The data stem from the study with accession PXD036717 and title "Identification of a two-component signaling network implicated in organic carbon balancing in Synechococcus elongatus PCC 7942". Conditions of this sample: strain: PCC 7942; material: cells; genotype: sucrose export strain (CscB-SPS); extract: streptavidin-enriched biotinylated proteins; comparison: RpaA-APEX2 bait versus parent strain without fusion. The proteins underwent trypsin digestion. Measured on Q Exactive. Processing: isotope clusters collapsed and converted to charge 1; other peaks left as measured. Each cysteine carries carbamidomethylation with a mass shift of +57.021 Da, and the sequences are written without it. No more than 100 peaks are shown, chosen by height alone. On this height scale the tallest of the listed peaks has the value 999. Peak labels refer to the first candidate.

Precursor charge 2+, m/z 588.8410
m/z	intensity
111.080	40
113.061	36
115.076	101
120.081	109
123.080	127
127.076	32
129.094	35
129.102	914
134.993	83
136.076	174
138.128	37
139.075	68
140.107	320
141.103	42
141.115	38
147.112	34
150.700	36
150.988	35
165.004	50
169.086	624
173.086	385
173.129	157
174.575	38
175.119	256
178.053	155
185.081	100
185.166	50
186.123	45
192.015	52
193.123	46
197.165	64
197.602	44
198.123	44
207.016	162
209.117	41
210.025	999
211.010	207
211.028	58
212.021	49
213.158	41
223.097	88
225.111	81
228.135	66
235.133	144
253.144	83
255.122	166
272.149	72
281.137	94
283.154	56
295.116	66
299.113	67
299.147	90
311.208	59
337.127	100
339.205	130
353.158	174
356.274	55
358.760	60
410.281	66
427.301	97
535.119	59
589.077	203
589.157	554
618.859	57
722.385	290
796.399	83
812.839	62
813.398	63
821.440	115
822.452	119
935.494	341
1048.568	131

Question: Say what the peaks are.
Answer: 175.119 y1 +R; 722.385 y6; 821.440 y7 +V; 935.494 y8 +N; 1048.568 y9 +L; 339.205 b3-NH3; 120.081 F immonium

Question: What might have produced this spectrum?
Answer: KLNVFSEIAR
How sure: 0.99

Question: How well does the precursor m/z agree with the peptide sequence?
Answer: With a calculated m/z of 588.8404, the error comes to +1.0 ppm.

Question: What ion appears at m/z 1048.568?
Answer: At m/z 1048.568 the ion is y9, which denotes the last 9 residues (LNVFSEIAR), charge 1+.

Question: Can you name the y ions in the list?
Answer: y1, y6, y7, y8 and y9.